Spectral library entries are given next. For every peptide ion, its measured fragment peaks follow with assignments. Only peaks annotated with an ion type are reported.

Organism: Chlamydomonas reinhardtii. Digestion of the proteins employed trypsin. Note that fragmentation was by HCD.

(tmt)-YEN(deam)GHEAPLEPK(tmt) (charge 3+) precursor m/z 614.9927
110.071 60 imm(H)
136.075 4 imm(Y)
169.096 3 int(AP)
183.149 18 int(PL-CO)
195.087 3 int(GH)
211.143 12 int(PL)
230.169 26 tag ion
237.167 4 y2 2+
324.129 3 int(GHE)
340.185 7 int(PLE)
376.274 24 y1
393.232 4 b1
395.166 2 int(GHEA)
416.194 47 b5 2+
473.327 100 y2
480.715 44 b6 2+
507.229 3 b7-H2O 2+
516.233 16 b7 2+
522.275 6 b2
564.759 4 b8 2+
584.359 14 y3-H2O
602.369 12 y3
637.301 27 b3
694.322 60 b4
715.453 8 y4
803.385 7 a5
812.504 20 y5
831.380 14 b5
883.543 3 y6
932.430 4 a6
960.421 13 b6
1031.461 5 b7
Probability correct: 0.99

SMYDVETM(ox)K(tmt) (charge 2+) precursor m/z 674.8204
136.075 100 imm(Y)
191.084 84 a2
219.079 52 b2
230.169 91 tag ion
376.274 75 y1
410.135 8 int(MYD)
459.311 37 y2-CH4SO
479.159 5 b4-H2O
497.170 13 b4
523.309 17 y2
560.358 77 y3-CH4SO
624.356 35 y3
689.401 82 y4-CH4SO
753.399 31 y4
788.469 28 y5-CH4SO
852.467 5 y5
903.491 32 y6-CH4SO
1066.559 14 y7-CH4SO
Probability correct: 0.99

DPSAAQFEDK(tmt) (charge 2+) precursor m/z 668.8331
120.081 4 imm(F)
159.076 8 int(SA)
185.092 36 a2
195.076 8 b2-H2O
200.103 11 int(AQ)
213.087 22 b2
230.113 4 int(SAA)
230.170 73 tag ion
238.118 13 int(PSA-H2O)
256.128 10 int(PSA)
282.108 76 b3-H2O
300.118 29 b3
353.145 37 b4-H2O
371.156 13 b4
376.275 100 y1
414.197 7 a5
439.233 4 y5-H2O 2+
442.193 22 b5
473.292 4 y2-H2O
491.301 40 y2
602.333 9 y3-H2O
620.344 43 y3
767.412 68 y4
877.461 14 y5-H2O
878.443 17 y5-NH3
895.469 18 y5
966.507 29 y6
1037.545 12 y7
1124.577 4 y8
Probability correct: 0.99

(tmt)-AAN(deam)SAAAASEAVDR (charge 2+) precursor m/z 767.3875
112.087 8 imm(R-NH3)
175.118 100 y1
230.169 75 tag ion
273.211 11 a1
301.206 42 b1
372.243 12 b2
460.251 11 y4
487.269 74 b3
716.377 9 b6
858.443 7 b8
1047.508 25 y11
1359.637 11 b13
Probability correct: 0.99

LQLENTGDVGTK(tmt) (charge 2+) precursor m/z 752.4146
214.154 11 a2
215.138 8 int(LE-CO)
216.097 11 int(NT)
225.122 33 b2-NH3
230.169 43 tag ion
242.149 100 b2
243.133 16 int(LE)
244.091 8 int(EN)
274.103 3 int(TGD)
355.232 15 b3
357.175 8 int(LEN)
371.191 7 int(QLE)
376.274 41 y1
388.144 7 int(NTGD)
477.322 24 y2
484.275 3 b4
516.332 5 y3-H2O
534.343 100 y3
615.403 5 y4-H2O
633.411 66 y4
748.437 16 y5
805.459 58 y6
888.495 3 y7-H2O
906.506 28 y7
1002.536 6 y8-H2O
1003.520 12 y8-NH3
1020.549 28 y8
1131.582 7 y9-H2O
1149.586 17 y9
1262.676 12 y10
Probability correct: 0.99